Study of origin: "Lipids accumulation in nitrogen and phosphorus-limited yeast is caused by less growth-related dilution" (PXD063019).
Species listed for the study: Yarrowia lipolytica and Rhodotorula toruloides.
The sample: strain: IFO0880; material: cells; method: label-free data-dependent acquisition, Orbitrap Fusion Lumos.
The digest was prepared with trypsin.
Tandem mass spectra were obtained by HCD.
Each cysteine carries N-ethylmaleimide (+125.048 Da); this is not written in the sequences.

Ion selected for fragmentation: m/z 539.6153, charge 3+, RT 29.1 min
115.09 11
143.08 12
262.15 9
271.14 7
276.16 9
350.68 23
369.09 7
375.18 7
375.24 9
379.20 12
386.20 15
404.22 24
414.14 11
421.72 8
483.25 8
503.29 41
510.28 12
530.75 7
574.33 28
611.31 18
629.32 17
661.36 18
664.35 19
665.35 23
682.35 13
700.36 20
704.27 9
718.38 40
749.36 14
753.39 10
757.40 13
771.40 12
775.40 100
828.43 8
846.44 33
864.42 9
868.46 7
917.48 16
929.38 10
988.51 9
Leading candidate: AAQSATVAAAGGSAVQTR
Chance of being right: 99%
Monoisotopic mass: 1615.8278 Da; Error: -2.3 ppm; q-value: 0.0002
Explained peaks:
115.09 11 a2
143.08 12 b2
262.15 9 none
271.14 7 b3
276.16 9 y2
350.68 23 none
369.09 7 none
375.18 7 none
375.24 9 none
379.20 12 y8-H2O++
386.20 15 int(SAVQ)
404.22 24 y3
414.14 11 none
421.72 8 none
483.25 8 none
503.29 41 y4
510.28 12 none
530.75 7 none
574.33 28 y5
611.31 18 b7-H2O
629.32 17 b7
661.36 18 y6
664.35 19 none
665.35 23 none
682.35 13 b8-H2O
700.36 20 b8
704.27 9 none
718.38 40 y7
749.36 14 none
753.39 10 b9-H2O
757.40 13 y8-H2O
771.40 12 b9
775.40 100 y8
828.43 8 y9-H2O
846.44 33 y9
864.42 9 none
868.46 7 none
917.48 16 y10
929.38 10 none
988.51 9 y11